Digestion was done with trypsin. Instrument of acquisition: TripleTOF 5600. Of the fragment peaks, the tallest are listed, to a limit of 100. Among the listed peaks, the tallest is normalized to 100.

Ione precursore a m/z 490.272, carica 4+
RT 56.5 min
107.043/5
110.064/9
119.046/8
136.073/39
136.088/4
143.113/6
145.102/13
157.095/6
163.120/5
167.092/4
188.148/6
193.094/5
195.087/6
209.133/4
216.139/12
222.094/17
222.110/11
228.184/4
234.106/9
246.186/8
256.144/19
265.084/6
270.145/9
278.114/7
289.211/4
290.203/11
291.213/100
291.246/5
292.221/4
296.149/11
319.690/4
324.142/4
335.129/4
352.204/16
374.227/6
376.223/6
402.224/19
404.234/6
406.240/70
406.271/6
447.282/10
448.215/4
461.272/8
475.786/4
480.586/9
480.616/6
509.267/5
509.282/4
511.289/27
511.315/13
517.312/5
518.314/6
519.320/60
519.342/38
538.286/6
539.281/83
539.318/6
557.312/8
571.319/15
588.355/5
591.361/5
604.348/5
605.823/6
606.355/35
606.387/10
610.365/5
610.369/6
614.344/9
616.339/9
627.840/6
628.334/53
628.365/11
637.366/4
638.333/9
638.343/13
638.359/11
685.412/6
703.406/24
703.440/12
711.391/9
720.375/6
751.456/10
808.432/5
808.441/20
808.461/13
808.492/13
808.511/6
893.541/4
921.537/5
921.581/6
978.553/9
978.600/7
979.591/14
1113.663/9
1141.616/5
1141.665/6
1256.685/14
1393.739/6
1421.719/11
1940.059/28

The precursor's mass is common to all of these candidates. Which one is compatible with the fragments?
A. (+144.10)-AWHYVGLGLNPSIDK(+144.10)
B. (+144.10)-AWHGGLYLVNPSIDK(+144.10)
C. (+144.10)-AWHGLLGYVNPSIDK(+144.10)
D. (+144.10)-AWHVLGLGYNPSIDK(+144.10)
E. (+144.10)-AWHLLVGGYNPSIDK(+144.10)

D = (+144.10)-AWHVLGLGYNPSIDK(+144.10).

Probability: 99%
Assignments: imm Y at 136.073; a1 at 188.148; b3^2+ at 270.145; YN internal at 278.114; y1 at 291.213; WH-CO internal at 296.149; WH internal at 324.142; y5^2+ at 352.204; a2 at 374.227; b5^2+ at 376.223; b2 at 402.224; y2 at 406.240; LGYN internal at 448.215; b7^2+ at 461.272; a3 at 511.289; y3 at 519.320; b3 at 539.281; b9^2+ at 571.319; y4-H2O at 588.355; y4 at 606.355; b10^2+ at 628.334; b4 at 638.359; y5 at 703.406; b12^2+ at 720.375; b6 at 808.461; a7 at 893.541; b7 at 921.537; b8 at 978.553; b9 at 1141.616; b12-H2O at 1421.719